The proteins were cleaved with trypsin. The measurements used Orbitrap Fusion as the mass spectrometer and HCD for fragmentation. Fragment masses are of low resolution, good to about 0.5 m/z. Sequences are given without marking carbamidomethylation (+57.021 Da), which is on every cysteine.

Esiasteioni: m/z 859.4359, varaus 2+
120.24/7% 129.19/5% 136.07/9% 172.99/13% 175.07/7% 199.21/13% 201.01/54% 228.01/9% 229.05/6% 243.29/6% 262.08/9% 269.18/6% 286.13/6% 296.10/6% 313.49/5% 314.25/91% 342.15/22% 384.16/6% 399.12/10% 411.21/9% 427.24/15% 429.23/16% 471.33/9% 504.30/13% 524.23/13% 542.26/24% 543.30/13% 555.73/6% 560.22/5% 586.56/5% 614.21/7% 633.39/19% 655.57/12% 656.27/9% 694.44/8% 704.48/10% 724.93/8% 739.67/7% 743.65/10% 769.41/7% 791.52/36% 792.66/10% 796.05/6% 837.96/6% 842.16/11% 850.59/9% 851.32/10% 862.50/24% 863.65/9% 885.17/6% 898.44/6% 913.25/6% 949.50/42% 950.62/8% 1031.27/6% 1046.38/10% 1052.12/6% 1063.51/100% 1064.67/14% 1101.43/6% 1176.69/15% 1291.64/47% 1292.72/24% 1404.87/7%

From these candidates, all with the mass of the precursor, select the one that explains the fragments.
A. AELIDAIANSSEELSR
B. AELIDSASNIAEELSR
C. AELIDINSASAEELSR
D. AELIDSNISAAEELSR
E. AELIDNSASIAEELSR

Chosen: C (AELIDINSASAEELSR).

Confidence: 0.99
Peaks accounted for: 175.07 y1 +R | 262.08 y2 +S | 504.30 y4 +EL | 633.39 y5 +E | 704.48 y6 +A | 791.52 y7 +S | 862.50 y8 +A | 949.50 y9 +S | 1063.51 y10 +N | 1176.69 y11 +I | 1291.64 y12 +D | 1404.87 y13 +I | 201.01 b2 +AE | 314.25 b3 +L | 427.24 b4 +I | 542.26 b5 +D | 655.57 b6 +I | 769.41 b7 +N | 296.10 b3-H2O | 524.23 b5-H2O | 172.99 a2 | 286.13 a3 | 850.59 precursor-H2O++ | 792.66 y7 isotope | 863.65 y8 isotope | 950.62 y9 isotope | 1064.67 y10 isotope | 1292.72 y12 isotope